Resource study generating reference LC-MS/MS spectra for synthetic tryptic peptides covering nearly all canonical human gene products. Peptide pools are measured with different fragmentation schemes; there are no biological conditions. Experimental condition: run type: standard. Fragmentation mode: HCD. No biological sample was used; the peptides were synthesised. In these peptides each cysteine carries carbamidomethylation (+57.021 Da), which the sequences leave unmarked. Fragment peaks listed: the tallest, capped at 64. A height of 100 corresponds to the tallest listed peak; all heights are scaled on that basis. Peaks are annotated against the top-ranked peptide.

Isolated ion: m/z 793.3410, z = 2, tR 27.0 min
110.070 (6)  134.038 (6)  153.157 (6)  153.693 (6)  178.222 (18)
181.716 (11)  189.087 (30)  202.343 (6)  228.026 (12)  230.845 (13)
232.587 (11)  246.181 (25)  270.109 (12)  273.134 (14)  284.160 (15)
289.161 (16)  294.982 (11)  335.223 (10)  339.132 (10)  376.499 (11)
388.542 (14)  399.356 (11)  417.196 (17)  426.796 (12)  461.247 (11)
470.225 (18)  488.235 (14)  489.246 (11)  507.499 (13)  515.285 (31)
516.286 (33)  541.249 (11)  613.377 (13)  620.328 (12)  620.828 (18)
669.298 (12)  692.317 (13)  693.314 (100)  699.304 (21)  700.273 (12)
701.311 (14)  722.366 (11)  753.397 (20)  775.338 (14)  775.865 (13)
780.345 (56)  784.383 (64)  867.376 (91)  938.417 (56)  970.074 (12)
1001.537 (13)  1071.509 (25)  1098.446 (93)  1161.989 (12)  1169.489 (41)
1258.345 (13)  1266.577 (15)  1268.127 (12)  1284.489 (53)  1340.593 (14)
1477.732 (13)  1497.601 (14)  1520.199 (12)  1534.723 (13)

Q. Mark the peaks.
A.
mz,ion
289.161,y2
693.314,y5
780.345,y6
867.376,y7
938.417,y8
1098.446,y9
1169.489,y10
699.304,y12++
189.087,b2
417.196,b4
488.235,b5
284.160,b3-H2O
470.225,b5-H2O

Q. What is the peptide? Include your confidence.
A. TSIDACASSPCFNR, 0.99